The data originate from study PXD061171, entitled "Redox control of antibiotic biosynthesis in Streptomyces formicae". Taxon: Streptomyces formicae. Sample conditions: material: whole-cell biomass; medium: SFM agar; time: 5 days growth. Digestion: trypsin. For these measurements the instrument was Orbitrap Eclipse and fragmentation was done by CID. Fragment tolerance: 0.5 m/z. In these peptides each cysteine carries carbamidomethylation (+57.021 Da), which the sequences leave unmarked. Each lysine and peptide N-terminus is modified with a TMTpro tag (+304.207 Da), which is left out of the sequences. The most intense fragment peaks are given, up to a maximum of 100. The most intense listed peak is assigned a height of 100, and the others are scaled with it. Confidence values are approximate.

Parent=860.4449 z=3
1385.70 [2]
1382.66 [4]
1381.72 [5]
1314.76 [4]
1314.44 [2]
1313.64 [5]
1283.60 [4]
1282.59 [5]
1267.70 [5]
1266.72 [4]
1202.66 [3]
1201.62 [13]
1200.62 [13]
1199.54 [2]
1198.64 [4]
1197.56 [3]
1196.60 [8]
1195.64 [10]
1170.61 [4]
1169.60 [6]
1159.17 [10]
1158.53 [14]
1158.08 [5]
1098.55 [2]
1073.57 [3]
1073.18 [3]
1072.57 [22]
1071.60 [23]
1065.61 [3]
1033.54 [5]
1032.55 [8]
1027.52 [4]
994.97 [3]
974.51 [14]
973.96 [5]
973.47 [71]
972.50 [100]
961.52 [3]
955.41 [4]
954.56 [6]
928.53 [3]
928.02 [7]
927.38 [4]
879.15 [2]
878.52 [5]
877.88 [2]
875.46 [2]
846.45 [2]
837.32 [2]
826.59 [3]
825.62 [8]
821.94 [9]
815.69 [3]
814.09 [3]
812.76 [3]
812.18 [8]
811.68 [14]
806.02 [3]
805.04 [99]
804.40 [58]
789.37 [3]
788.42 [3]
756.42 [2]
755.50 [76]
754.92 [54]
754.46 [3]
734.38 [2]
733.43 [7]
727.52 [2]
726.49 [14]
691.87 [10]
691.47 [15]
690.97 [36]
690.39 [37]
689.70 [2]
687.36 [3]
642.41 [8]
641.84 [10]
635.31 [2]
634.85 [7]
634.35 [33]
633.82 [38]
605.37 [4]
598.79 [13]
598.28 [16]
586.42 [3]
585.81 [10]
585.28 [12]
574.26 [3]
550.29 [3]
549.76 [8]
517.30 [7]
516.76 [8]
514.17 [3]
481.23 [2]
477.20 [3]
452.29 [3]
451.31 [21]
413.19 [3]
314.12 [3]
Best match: LDEALDAYALEVPSTLHGDFV
Est. probability: 0.99
Alternative assignments: none
Modified residues: only the fixed ones
Elemental formula: C111[13C]7H180N24[15N]2O38
Calculated monoisotopic mass: 2578.3127 Da
Precursor mass error: +0.1 ppm
Bonds covered: 14 of 20
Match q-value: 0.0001
Protein: Radical SAM domain protein (KY5_6968c, A0A291QKE9)
Species: Streptomyces formicae
Marked peaks:
972.50  y9
973.47  y9 iso1
804.40  b12²⁺
754.92  b11²⁺
633.82  b9²⁺
690.39  b10²⁺
634.35  a3
1071.60  y10
1158.53  b19²⁺
1200.62  y11
1195.64  b8
1032.55  b7
1196.60  b8 iso1
733.43  b4
1313.64  y12
1033.54  b7 iso1
1266.72  b9
961.52  b6
687.36  y6
574.26  y5
788.42  y7
1314.44  y12 iso1
875.46  y8
846.45  b5
734.38  b4 iso1